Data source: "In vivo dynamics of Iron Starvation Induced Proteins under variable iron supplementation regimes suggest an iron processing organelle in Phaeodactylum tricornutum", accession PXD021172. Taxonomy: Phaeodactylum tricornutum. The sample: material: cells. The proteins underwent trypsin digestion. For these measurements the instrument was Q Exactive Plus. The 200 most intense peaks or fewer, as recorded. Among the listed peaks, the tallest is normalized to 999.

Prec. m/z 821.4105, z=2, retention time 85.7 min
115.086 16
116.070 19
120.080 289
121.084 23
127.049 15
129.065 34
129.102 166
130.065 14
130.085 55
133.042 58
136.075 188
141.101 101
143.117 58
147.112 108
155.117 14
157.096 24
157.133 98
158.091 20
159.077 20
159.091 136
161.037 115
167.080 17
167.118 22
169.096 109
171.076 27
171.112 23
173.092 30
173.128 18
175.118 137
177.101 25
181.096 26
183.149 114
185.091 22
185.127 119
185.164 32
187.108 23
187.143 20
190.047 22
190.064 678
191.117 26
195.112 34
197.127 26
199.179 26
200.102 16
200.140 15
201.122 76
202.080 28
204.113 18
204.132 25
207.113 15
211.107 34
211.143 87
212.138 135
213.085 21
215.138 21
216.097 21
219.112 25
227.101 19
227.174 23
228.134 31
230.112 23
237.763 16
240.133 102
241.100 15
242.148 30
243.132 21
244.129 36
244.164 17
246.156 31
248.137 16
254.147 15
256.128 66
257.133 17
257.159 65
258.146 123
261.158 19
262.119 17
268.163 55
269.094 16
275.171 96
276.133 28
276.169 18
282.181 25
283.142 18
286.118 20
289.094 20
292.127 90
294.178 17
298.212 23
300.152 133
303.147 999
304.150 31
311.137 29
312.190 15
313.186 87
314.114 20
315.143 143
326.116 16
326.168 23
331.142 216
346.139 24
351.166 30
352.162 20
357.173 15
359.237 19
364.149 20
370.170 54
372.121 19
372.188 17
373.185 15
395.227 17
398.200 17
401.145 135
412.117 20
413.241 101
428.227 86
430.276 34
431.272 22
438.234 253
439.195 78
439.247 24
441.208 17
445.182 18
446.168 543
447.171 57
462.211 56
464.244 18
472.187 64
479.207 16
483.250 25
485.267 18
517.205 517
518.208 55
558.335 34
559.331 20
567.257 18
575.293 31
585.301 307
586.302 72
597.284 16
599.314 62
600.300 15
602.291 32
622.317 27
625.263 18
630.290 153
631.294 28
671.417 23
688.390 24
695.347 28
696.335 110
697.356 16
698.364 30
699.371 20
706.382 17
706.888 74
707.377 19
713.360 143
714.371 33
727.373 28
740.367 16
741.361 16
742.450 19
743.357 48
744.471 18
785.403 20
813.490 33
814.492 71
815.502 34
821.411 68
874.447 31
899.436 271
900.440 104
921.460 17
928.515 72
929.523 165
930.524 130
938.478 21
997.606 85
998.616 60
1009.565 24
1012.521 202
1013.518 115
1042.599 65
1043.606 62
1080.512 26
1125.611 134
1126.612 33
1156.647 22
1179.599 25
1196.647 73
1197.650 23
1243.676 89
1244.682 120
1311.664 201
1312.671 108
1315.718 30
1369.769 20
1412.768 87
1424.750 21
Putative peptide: [+57.0215]-C[+57.0215]LDALLWQFYQK
Match probability: 75%
Could also be: -
Observed mass: 1640.806 Da
Peak annotations: a2 = 303.147; a1 = 190.064; b3 = 446.168; b4 = 517.205; y4 = 585.301; Imm-F = 120.080; y6 = 899.436; y3 = 438.234; b2 = 331.142; y7 = 1012.521; y10 = 1311.664; Imm-Y = 136.075; y1-H2O = 129.102; b5 = 630.290; y5 = 713.360; int(WQ) = 315.143; Imm-W = 159.091; y8 = 1125.611; int(LDA) = 300.152; y2-NH3 = 258.146; int(AL) = 185.127; y7 M+1 = 1013.518; y5-NH3 = 696.335; y1 = 147.112; y10 M+1 = 1312.671; y6 M+1 = 900.440; int(LDAL) = 413.241; int(AL-CO) = 157.133; y2 = 275.171; int(YQ) = 292.127; int(LWQ) = 428.227; int(QFY) = 439.195; y9 = 1196.647; y4 M+1 = 586.302; parent²⁺ = 821.411; y2-H2O = 257.159; Imm-C(cam) = 133.042; b3 M+1 = 447.171; int(WQF) = 462.211; b4 M+1 = 518.208; y1-NH3 = 130.085; y8 M+1 = 1126.612; a5 = 602.291; int(LWQF) = 575.293; a2 M+1 = 304.150; int(FY) = 311.137; int(QF) = 276.133; b5 M+1 = 631.294; int(LL-CO) = 199.179; y9 M+1 = 1197.650; int(LL) = 227.174; int(ALL) = 298.212; Imm-F M+1 = 121.084; y11 = 1424.750; int(QFYQ) = 567.257; int(FY-CO) = 283.142; int(QF-CO) = 248.137